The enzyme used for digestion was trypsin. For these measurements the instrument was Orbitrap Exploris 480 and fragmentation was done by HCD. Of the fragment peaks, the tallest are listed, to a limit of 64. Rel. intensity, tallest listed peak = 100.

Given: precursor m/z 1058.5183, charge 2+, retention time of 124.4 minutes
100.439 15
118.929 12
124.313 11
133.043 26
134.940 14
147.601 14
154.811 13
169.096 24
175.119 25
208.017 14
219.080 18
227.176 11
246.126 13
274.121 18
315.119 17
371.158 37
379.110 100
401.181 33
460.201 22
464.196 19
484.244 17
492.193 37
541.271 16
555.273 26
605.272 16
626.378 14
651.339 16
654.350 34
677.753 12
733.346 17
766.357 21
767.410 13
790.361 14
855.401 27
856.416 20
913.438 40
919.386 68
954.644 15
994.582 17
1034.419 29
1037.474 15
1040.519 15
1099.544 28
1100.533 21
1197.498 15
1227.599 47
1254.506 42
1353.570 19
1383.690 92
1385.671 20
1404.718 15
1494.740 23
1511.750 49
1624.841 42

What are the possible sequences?
M(ox)AC(cam)ILQGVQSVFDTDLFR (confident, 99%)

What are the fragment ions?
imm(C(cam)) = 133.043 | y1 = 175.119 | b2 = 219.080 | int(IL) = 227.176 | int(C(cam)I-28) = 246.126 | int(C(cam)I) = 274.121 | b3 = 379.110 | a4 = 464.196 | b4 = 492.193 | y9-18(2+) = 541.271 | b5 = 605.272 | y5 = 651.339 | b6 = 733.346 | b7 = 790.361 | y7 = 913.438 | b10-64 = 1040.519 | y9 = 1099.544 | y10 = 1227.599 | y12 = 1383.690 | y13-17 = 1494.740 | y13 = 1511.750 | y14 = 1624.841
Likely also present: DSPAIAVIQTLQDNGAQVVGYDPEGM(ox)ENAR, charge 3, m/z 1058.84; its peaks: b4 = 371.158 | b6 = 555.273 | b7 = 654.350 | y9 = 1034.419 | y11 = 1254.506 | y12 = 1353.570